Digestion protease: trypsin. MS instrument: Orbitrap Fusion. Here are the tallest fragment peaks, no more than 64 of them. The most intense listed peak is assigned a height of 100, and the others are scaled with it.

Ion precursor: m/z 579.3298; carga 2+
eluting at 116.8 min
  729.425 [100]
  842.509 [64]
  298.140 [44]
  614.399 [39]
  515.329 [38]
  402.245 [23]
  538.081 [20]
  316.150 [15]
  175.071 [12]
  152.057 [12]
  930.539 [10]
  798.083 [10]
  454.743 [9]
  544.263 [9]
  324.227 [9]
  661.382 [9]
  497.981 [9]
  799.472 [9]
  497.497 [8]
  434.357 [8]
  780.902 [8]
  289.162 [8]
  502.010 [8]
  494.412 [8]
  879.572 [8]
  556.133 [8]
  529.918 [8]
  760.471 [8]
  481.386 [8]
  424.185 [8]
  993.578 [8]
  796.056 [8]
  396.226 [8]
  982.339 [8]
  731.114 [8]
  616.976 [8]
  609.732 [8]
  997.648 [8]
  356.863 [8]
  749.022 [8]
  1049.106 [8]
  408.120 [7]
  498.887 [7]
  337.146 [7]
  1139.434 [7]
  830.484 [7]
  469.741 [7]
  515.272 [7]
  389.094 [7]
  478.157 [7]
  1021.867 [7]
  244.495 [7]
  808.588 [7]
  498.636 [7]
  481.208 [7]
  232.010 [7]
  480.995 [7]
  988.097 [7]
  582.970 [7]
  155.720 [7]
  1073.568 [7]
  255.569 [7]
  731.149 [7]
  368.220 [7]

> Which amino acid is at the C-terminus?
That is arginine (R).

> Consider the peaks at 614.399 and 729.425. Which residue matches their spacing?
Between the peaks lies a gap of 115.026, matching aspartate (D), for which the residue mass is 115.027.

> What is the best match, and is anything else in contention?
DSLLDVILNR (confidence 99%)

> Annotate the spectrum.
729.43	y6
842.51	y7
298.14	b3-H2O
614.40	y5
515.33	y4
402.25	y3
316.15	b3
175.07	a2
544.26	b5
289.16	y2

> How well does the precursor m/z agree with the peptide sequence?
The theoretical value, m/z 579.3299, yields a relative error of -0.1 ppm.